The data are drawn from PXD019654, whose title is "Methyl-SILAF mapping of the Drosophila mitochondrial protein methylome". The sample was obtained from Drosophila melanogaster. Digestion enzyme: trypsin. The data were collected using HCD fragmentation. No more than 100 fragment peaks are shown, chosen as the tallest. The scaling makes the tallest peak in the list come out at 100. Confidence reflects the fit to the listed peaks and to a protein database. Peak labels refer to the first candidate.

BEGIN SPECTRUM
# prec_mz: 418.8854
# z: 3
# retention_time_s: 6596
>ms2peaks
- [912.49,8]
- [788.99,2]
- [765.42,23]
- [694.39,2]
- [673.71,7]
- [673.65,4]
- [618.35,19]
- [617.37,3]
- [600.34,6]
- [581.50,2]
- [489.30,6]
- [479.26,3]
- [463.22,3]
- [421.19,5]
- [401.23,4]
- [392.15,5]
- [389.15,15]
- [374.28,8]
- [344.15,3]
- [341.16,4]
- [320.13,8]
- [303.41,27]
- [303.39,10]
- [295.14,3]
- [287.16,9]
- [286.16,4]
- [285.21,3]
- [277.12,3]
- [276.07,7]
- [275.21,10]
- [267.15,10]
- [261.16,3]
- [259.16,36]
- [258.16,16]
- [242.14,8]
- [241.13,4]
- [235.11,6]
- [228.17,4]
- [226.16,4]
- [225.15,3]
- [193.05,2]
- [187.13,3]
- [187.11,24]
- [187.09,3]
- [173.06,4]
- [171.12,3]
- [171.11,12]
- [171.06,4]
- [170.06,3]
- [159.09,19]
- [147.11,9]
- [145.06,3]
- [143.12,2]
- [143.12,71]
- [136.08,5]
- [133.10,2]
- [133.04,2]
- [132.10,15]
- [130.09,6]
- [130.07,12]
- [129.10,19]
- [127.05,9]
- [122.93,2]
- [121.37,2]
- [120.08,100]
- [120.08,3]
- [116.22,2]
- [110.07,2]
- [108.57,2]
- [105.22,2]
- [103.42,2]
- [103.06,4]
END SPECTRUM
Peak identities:
y1 +K: 147.11
y2 +K: 275.21
y3 +V: 374.28
y4 +D: 489.30
y5 +E: 618.35
y6 +F: 765.42
y7 +F: 912.49
b2 +GL: 171.11
y1-H2O: 129.10
y1-NH3: 130.09
y5-H2O: 600.34
a2: 143.12
GD-CO internal: 145.06
GD internal: 173.06
VK internal: 228.17
FF-CO internal: 267.15
FE internal: 277.12
FF internal: 295.14
GDF internal: 320.13
EDV internal: 344.15
FED internal: 392.15
imm(F): 120.08
ID: GLGDFFEDVKK
Probability: 99%
Formula: C58H87N13O18
Monoisotopic mass: 1253.6292 Da
Precursor error: +4.1 ppm
Bonds covered: 8 of 10
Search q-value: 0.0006
Order not shown by the fragments: G1-L2, G3-D4